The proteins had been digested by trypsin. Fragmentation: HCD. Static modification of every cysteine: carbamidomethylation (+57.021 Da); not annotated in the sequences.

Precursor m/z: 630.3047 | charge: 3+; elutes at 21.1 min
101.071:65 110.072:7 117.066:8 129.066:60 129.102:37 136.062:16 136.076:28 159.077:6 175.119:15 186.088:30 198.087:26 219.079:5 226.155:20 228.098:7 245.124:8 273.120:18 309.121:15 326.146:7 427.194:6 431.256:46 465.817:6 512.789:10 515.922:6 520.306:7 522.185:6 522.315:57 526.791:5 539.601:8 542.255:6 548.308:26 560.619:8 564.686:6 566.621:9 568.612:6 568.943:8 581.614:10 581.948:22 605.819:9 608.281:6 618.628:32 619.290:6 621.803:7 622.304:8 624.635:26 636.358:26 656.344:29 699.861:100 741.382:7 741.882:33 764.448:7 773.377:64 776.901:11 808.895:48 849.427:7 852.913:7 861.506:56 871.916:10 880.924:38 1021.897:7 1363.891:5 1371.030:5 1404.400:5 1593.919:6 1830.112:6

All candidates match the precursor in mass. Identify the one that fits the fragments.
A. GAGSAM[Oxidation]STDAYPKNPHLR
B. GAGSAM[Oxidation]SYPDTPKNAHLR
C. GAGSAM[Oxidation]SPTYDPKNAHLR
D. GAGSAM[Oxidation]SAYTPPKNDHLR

A, which is GAGSAM[Oxidation]STDAYPKNPHLR.

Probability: 0.99
What each peak is:
y1+ +R: 175.119
y4+ +PHL: 522.315
y5+ +N: 636.358
y6+ +K: 764.448
y7+ +P: 861.506
y7++: 431.256
y8++ +Y: 512.789
y9++ +A: 548.308
y10++ +D: 605.819
y11++ +T: 656.344
y12++ +S: 699.861
y13++ +M[Oxidation]: 773.377
y14++ +A: 808.895
y15+++ +S: 568.612
y16++ +G: 880.924
b2+ +GA: 129.066
b3+ +G: 186.088
b4+ +S: 273.120
y13-CH4SO++: 741.382
y14-CH4SO++: 776.901
y16-H2O++: 871.916
b5-H2O+: 326.146
b6-CH4SO+: 427.194
a2+: 101.071
a4+: 245.124
prec-NH3+++: 624.635
internal SA: 159.077
internal AM[Oxidation]: 219.079
internal PK: 226.155
immonium H: 110.072
immonium Y: 136.076
y15+++ M+1: 568.943